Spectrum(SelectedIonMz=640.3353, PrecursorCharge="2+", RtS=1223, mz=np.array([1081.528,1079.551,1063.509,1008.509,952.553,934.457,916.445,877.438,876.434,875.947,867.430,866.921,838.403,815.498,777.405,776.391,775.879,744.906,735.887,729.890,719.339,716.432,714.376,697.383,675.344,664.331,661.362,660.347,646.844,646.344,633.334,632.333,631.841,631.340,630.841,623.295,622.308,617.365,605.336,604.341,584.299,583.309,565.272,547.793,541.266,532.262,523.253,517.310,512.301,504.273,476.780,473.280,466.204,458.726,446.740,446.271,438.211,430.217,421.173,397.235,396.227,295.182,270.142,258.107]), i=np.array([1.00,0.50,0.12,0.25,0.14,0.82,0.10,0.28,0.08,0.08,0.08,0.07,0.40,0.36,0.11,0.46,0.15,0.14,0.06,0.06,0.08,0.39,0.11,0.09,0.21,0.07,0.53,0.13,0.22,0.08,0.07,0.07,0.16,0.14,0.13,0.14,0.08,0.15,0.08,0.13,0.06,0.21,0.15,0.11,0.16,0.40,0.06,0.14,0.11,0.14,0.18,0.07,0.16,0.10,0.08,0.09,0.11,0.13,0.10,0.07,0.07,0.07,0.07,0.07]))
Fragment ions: 446.271: y4, 517.310: y5 +A, 604.341: y6 +S, 661.362: y7 +G, 776.391: y8 +D, 877.438: y9 +T, 934.457: y10 +G, 1081.528: y11 +F, 541.266: y11 2+, 430.217: y9-H2O 2+, 916.445: y10-H2O, 458.726: y10-H2O 2+, 1063.509: y11-H2O, 532.262: y11-H2O 2+, 421.173: int FGTD
Proposed peptides:
* VVFGTDGSASAIR: almost certain
Modifications: none; Chemical formula: C55H90N16O19; Calculated monoisotopic mass: 1278.6568 Da; Share of listed intensity explained: 41%; Cleavages seen: 8 of 12; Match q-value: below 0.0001; Species: Myxococcus xanthus; Stretches of unproven order: S10-R13
Likely co-fragmented peptide: AGEAHVVLSLER (2+), giving 258.107: b3, 466.204: b5, 565.272: b6, 617.365: y5, 716.432: y6, 815.498: y7, 952.553: y8

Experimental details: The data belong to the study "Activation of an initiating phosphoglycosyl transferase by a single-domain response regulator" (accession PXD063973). Organism of origin: Myxococcus xanthus DK 1622. Sample conditions: strain: DK1622 background; material: cells. The protease used was trypsin. Mass spectrometer Orbitrap Exploris 480, fragmentation HCD.